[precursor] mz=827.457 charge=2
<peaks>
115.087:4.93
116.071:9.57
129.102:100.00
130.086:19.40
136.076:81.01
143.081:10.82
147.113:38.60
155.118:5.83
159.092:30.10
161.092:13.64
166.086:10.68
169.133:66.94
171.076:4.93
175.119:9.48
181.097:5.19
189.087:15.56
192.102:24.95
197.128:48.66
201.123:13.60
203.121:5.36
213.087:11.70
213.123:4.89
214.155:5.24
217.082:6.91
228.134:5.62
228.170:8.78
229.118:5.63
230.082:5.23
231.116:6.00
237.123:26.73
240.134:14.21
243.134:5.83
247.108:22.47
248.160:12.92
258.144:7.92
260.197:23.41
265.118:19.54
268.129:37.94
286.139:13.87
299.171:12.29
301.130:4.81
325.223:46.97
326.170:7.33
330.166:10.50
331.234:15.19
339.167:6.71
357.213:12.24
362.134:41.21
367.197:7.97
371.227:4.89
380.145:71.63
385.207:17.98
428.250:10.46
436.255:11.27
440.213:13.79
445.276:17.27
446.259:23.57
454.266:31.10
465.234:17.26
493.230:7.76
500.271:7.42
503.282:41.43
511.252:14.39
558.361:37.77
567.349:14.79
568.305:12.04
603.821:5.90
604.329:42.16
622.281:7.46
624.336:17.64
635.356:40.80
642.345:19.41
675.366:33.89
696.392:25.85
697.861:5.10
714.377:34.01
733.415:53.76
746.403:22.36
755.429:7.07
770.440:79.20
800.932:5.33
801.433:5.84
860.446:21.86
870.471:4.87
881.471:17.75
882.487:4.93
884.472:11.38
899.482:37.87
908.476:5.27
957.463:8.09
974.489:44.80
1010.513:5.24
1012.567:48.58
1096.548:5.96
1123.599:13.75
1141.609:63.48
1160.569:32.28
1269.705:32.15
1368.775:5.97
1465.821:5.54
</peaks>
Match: STPVKEIEPDLNALK (99%)
Backbone bonds with an ion: 12 of 14
From protein: Outer membrane assembly protein (VSAL_I2229, B6EIY8)
Species: Aliivibrio salmonicida
Explained peaks: y1 (147.113); y2 (260.197); y3 (331.234); y4 (445.276); y5 (558.361); y7 (770.440); y8 (899.482); y9 (1012.567); y10 (1141.609); y11 (1269.705); y11^2 (635.356); y12 (1368.775); y13 (1465.821); y13^2 (733.415); b2 (189.087); b3 (286.139); b4 (385.207); b6 (642.345); b7 (755.429); b8 (884.472); b10 (1096.548); b13^2 (697.861); y1-H2O (129.102); y1-NH3 (130.086); y4-NH3 (428.250); y8-H2O (881.471); y10-H2O (1123.599); b2-H2O (171.076); b3-H2O (268.129); b4-H2O (367.197); b6-H2O (624.336); a2 (161.092); a3 (258.144); a4 (357.213); internal LNA (299.171); internal PVK (325.223); internal PDL (326.170); internal KEI (371.227); internal PDLN (440.213); internal PVKE (454.266); internal KEIE (500.271); internal PDLNA (511.252); internal PVKEI (567.349); internal PVKEIE (696.392)
Further peaks fit a co-eluting peptide: YTDLWNNAATGPTTK/2 at m/z 826.90, with y2 (248.160); b2 (265.118); b3 (380.145); y4 (446.259); b4 (493.230); y5 (503.282); y6 (604.329); y7 (675.366); y8 (746.403); y9 (860.446); y10 (974.489); y11 (1160.569)

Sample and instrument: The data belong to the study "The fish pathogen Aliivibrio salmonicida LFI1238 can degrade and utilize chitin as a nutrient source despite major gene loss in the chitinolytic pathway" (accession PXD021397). Sampled organism(s): Aliivibrio salmonicida LFI1238. The digesting enzyme was trypsin. Tandem mass spectra were obtained on Q Exactive by means of HCD fragmentation.